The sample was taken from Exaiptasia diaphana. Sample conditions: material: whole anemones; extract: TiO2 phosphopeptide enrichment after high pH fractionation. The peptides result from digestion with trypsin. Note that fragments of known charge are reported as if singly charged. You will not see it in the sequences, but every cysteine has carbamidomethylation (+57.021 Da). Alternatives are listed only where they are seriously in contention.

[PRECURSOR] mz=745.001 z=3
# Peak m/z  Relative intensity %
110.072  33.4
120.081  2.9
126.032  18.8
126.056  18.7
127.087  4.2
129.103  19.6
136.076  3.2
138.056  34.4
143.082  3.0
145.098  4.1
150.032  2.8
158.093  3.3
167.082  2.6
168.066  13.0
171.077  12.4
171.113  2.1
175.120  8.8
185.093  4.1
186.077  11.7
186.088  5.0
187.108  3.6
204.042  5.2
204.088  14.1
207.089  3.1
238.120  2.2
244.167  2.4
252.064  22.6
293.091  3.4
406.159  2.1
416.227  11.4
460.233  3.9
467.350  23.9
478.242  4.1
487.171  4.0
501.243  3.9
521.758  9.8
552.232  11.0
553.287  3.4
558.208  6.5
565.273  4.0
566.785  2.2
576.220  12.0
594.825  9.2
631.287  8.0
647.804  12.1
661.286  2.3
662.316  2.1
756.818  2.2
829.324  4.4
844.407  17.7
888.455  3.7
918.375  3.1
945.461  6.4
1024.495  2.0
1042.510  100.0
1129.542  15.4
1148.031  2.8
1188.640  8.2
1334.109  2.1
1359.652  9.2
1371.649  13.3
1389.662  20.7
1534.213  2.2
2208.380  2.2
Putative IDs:
- HS[+79.9663]ISAPSSANASPTGSFHGSPR via the M+1 peak (confidence 95%)
Modified residues: phosphorylation on S2; Elemental formula: C90H139N30O35P; Protein: Uncharacterized protein (A0A913Y6M6); Residues: 1208-1229; Protein's organism: Exaiptasia diaphana
Peaks accounted for:
y10 1042.510
H immonium 110.072
y8 844.407
y11 1129.542
b5 576.220
y4 416.227
b11^2 552.232
y10^2 521.758
y1 175.120
b5-H2O 558.208
y9 945.461
internal AN 186.088
b8-H2O 829.324
b5-H3PO4 478.242
internal PS 185.093
b4-H2O 487.171
y11^2 565.273
y5 553.287
y1-NH3 158.093
b2-H3PO4 207.089
b9 918.375
F immonium 120.081
internal PS-H2O 167.082
y10-H2O 1024.495